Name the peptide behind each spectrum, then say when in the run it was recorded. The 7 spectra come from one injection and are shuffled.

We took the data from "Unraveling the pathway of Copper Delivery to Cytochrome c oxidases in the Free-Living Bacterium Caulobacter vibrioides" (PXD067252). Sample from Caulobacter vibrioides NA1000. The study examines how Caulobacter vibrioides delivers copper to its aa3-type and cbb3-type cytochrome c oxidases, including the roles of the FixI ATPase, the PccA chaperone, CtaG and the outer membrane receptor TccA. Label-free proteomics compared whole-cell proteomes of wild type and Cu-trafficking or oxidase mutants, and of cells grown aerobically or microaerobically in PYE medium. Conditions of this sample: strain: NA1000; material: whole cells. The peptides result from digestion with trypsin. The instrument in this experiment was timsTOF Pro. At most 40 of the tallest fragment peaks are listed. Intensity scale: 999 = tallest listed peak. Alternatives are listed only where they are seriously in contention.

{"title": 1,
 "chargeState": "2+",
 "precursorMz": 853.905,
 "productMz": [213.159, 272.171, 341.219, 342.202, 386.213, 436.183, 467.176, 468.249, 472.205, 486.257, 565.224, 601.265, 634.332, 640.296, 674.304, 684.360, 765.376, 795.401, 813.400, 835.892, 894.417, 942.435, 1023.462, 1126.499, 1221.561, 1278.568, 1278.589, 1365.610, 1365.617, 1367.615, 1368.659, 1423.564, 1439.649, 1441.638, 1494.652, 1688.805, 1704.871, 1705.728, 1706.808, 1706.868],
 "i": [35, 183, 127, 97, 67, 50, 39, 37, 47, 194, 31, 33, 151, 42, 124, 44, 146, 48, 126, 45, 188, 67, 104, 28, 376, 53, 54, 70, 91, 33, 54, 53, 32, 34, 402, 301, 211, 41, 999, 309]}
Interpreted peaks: y2 (272.171) | y3 (386.213) | y5 (634.332) | y6 (765.376) | y7 (894.417) | y8 (1023.462) | y10 (1221.561) | y11 (1278.568) | y12 (1365.610) | y13 (1494.652) | b2 (213.159) | b3 (342.202) | b5 (486.257) | b7 (684.360) | b8 (813.400) | b9 (942.435) | y12-H2O²⁺ (674.304) | b5-H2O (468.249) | b8-H2O (795.401) | prec (1706.808)
Call: LVESGPTEEMFTNPR 99%
tR = 33.7 min

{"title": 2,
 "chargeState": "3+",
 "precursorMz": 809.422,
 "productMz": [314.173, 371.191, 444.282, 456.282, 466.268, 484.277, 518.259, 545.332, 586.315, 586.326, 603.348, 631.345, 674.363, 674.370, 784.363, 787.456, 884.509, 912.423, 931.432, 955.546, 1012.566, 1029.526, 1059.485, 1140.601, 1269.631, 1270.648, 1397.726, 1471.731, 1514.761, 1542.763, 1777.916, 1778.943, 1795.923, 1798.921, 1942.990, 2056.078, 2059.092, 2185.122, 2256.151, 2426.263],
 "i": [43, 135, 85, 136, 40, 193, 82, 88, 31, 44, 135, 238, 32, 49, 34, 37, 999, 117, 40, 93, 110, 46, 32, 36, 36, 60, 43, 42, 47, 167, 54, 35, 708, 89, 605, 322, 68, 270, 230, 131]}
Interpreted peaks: y4 (444.282) | y5 (545.332) | y6 (674.370) | y7 (787.456) | y8 (884.509) | y9 (955.546) | y10 (1012.566) | y12 (1270.648) | y16 (1795.923) | y17 (1942.990) | y18 (2056.078) | y19 (2185.122) | y20 (2256.151) | b4 (371.191) | b5 (484.277) | b6 (631.345) | b13 (1471.731) | b14 (1542.763) | y16-H2O (1777.916) | b5-H2O (466.268) | a5 (456.282) | a6 (603.348) | a14 (1514.761) | prec (2426.263) | int(LAE) (314.173) | int(PNWKEE) (784.363)
Call: GLAELFPNWKEEGAPLETPVTK 99%
tR = 42.6 min

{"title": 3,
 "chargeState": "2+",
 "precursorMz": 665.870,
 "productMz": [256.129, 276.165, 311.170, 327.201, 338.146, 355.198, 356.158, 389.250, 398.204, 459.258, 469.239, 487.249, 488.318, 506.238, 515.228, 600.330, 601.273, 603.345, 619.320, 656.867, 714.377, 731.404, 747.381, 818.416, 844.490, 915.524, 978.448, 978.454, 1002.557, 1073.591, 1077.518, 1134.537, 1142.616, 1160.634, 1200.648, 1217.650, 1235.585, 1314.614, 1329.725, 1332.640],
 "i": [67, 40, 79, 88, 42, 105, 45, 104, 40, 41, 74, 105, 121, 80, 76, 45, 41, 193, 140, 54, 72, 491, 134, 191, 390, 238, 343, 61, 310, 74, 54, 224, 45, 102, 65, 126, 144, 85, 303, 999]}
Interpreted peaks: y2 (276.165) | y3 (389.250) | y4 (488.318) | y5 (603.345) | y6 (731.404) | y7 (844.490) | y8 (915.524) | y9 (1002.557) | y10 (1073.591) | y11 (1160.634) | y12 (1217.650) | b6 (487.249) | b7 (600.330) | y6-NH3 (714.377) | y11-H2O (1142.616) | b4-H2O (311.170) | b5-H2O (398.204) | b6-H2O (469.239) | a6 (459.258) | prec-H2O²⁺ (656.867)
Call: IGSASAIQDVLTR 99%
tR = 36.4 min

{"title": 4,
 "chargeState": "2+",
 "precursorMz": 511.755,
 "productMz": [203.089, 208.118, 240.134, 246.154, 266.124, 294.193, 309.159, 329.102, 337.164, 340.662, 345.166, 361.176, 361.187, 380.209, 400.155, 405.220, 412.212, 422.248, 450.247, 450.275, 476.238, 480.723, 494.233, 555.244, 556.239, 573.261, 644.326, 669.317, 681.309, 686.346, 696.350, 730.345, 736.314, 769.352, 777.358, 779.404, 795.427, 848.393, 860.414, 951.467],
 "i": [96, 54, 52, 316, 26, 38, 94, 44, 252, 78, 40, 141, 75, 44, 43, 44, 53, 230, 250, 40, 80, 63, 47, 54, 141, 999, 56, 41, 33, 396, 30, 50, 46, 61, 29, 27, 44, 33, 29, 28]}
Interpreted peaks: y2 (246.154) | y3 (361.187) | y5 (573.261) | y6 (686.346) | y7²⁺ (412.212) | y9 (951.467) | y9²⁺ (476.238) | b4 (337.164) | b5 (450.247) | b8 (777.358) | b9 (848.393) | y5-H2O (555.244) | y5-NH3 (556.239) | y6-NH3 (669.317) | b7-H2O (644.326) | int(GAH) (266.124)
Call: AGAHLPDDAR 99%
tR = 16.1 min

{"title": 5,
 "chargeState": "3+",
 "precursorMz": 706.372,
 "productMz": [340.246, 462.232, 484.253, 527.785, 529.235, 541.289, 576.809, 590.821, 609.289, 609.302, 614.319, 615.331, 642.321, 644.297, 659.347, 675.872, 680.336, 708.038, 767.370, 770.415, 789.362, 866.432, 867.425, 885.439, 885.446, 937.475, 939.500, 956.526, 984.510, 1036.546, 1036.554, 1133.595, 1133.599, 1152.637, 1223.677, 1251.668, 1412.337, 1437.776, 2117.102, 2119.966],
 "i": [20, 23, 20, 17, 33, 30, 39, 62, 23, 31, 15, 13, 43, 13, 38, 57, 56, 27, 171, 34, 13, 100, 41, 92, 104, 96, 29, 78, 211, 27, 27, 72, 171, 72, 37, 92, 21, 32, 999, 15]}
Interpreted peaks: y4 (462.232) | y5 (609.302) | y6 (680.336) | y7 (767.370) | y8 (866.432) | y9 (937.475) | y10 (1036.546) | y11 (1133.595) | b4 (529.235) | b5 (642.321) | b6 (770.415) | b7 (885.446) | b8 (984.510) | b9²⁺ (541.289) | b10²⁺ (590.821) | b11 (1251.668) | b12²⁺ (675.872) | b13 (1437.776) | b7-H2O (867.425) | a11 (1223.677) | prec (2117.102)
Call: REENLKDVPVAVSAFSAER 99%
tR = 34.7 min

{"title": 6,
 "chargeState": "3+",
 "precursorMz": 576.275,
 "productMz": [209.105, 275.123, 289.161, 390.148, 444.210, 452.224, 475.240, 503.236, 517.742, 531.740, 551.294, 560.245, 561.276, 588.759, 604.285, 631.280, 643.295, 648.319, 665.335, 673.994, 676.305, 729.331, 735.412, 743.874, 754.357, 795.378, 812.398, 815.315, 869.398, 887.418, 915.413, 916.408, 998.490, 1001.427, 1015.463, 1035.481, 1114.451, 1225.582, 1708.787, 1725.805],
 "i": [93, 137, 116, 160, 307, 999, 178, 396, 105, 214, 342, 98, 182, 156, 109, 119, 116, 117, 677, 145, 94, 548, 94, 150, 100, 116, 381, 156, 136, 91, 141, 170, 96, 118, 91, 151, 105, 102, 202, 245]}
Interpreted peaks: y2 (289.161) | y3 (452.224) | y4 (551.294) | y5 (665.335) | y6 (812.398) | y7 (998.490) | b4 (503.236) | b6 (729.331) | b7 (915.413) | b8²⁺ (531.740) | b9²⁺ (588.759) | y5-NH3 (648.319) | y6-NH3 (795.378) | y9-NH3²⁺ (604.285) | a4 (475.240) | a7 (887.418) | int(HH) (275.123) | int(DHH) (390.148)
Call: LDHHPEWFNVYNR 99%
tR = 32.7 min

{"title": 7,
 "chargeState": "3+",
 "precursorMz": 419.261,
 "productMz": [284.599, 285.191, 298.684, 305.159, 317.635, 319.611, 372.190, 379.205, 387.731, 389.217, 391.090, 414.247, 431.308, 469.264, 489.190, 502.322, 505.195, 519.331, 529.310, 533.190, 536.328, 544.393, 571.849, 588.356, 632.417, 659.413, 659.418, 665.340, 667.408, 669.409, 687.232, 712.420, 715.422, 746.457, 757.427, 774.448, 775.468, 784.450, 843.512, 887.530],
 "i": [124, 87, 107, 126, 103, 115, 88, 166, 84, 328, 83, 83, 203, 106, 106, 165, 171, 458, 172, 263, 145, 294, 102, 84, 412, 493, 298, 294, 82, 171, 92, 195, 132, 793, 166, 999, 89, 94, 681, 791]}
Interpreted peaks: y3 (431.308) | y4 (544.393) | y5 (659.418) | y6 (774.448) | y6²⁺ (387.731) | y7 (887.530) | y9²⁺ (536.328) | y10²⁺ (571.849) | y6-NH3 (757.427)
Call: LAAILDDLKKR 99%
tR = 31.8 min